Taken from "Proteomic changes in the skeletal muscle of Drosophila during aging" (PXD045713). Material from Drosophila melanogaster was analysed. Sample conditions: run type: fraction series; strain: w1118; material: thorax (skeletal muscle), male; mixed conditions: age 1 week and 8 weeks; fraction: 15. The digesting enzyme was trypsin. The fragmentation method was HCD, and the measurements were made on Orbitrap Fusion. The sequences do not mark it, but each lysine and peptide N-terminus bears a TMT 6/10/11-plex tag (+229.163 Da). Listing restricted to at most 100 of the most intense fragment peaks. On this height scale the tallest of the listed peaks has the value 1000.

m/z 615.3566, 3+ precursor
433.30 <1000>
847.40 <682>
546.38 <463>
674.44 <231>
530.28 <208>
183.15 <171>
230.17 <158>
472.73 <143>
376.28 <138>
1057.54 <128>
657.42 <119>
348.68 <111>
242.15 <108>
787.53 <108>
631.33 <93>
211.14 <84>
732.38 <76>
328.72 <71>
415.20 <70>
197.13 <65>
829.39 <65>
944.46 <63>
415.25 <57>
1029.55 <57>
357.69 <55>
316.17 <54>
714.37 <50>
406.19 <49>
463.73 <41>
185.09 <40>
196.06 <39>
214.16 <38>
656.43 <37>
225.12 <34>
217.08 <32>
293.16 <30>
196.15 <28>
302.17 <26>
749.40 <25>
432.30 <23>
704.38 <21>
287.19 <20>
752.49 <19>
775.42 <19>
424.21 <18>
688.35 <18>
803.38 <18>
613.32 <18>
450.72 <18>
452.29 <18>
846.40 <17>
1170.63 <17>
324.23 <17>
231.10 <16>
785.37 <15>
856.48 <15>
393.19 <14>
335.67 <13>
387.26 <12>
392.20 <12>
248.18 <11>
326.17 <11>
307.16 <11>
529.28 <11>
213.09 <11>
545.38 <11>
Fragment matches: 433.30 y2, 847.40 b6, 546.38 y3, 674.44 y4, 530.28 b3, 183.15 internal PI-CO, 230.17 tag ion, 376.28 y1, 1057.54 b8, 657.42 y4-NH3, 242.15 internal IQ, 787.53 y5, 631.33 b4, 211.14 internal PI, 732.38 b5, 829.39 b6-H2O, 944.46 b7, 415.25 b2, 1029.55 a8, 714.37 b5-H2O, 185.09 internal DP-CO, 214.16 internal IQ-CO, 656.43 y4-H2O, 217.08 internal DT, 704.38 a5, 287.19 b1, 613.32 b4-H2O, 452.29 internal PIIQ, 1170.63 b9, 324.23 internal PII, 387.26 a2, 326.17 internal DPI, 213.09 internal DP
Sequences that fit: {"GQDTTDPIIQIGK": "confident"}
Elemental formula: C75[13C]8H140N18[15N]2O26
Calculated mass: 1843.0457 Da
Share of listed intensity explained: 80%
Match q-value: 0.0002
Protein match: Nuclear pore glycoprotein p62 (Nup62, Q7JXF5)
Position in protein: 340-352
Organism: Drosophila melanogaster
Precursor neutral mass: 1843.048 Da